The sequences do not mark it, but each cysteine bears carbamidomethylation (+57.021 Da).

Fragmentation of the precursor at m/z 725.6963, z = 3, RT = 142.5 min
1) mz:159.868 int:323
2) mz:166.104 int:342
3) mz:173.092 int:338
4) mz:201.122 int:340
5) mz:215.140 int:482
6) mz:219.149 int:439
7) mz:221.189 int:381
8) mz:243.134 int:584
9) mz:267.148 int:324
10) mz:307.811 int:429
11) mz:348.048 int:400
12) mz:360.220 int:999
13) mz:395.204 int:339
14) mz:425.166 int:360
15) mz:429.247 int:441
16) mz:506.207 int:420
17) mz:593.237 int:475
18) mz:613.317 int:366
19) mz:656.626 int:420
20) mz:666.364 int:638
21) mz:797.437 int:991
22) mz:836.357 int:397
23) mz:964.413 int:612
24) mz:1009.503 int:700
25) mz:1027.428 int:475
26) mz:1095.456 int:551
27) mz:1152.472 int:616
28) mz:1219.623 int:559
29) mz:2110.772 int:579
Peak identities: 797.437 -> b7; 1152.472 -> y10; 964.413 -> y8; 243.134 -> b2; 1095.456 -> y9; 215.140 -> a2; 593.237 -> y5; 506.207 -> y4; 613.317 -> b5
Call: ELQEIIAILGMEELSDEDK - fairly confident, 90%
PTMs: none
Share of listed intensity explained: 36%
Cleavages seen: 8 of 18
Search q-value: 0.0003
Organism: Aquifex aeolicus
Observed mass: 2174.067 Da
Residues whose order the peaks leave open: E1-L2, Q3-I5, I6-A7, E12-L14, D16-K19

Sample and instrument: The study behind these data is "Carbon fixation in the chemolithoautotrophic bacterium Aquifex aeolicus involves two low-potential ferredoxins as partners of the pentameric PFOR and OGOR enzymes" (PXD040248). This one is from Aquifex aeolicus. Enzymatic digestion was performed using trypsin. Setup: Q Exactive, HCD.